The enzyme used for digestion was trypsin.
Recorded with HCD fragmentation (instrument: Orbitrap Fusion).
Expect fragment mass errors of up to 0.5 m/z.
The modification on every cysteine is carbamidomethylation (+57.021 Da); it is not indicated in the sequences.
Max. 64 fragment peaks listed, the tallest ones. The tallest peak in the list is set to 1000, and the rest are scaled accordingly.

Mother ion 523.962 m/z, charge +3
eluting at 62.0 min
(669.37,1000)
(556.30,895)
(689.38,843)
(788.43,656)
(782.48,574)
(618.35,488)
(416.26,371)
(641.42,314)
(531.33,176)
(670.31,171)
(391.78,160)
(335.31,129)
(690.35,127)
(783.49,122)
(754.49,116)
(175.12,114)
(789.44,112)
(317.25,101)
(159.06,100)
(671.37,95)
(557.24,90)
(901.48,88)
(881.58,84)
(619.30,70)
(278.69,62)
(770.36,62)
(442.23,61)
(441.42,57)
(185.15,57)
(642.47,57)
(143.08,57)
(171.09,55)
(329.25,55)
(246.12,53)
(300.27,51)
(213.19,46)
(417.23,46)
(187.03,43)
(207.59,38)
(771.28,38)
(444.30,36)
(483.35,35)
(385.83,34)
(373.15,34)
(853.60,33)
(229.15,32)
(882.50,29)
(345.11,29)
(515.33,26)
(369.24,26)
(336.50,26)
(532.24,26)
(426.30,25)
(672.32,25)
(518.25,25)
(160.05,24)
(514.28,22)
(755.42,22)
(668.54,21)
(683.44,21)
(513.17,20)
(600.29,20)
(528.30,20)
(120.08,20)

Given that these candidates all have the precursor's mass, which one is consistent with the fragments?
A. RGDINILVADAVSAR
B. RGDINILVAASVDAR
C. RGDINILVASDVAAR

Answer: C

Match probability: 0.99
Ion assignments: 159.06: y3²⁺, 175.12: y1, 229.15: y2-NH3, 246.12: y2, 278.69: b5²⁺, 317.25: y3, 329.25: b3, 335.31: b6²⁺, 345.11: y7²⁺, 391.78: b7²⁺, 416.26: y4, 417.23: y4+i, 441.42: b8²⁺, 442.23: b4, 514.28: y5-NH3, 531.33: y5, 532.24: y5+i, 556.30: b5, 557.24: b5+i, 618.35: y6, 619.30: y6+i, 641.42: a6, 669.37: b6, 670.31: b6+i, 689.38: y7, 690.35: y7+i, 754.49: a7, 782.48: b7, 783.49: b7+i, 788.43: y8, 789.44: y8+i, 881.58: b8, 882.50: b8+i, 901.48: y9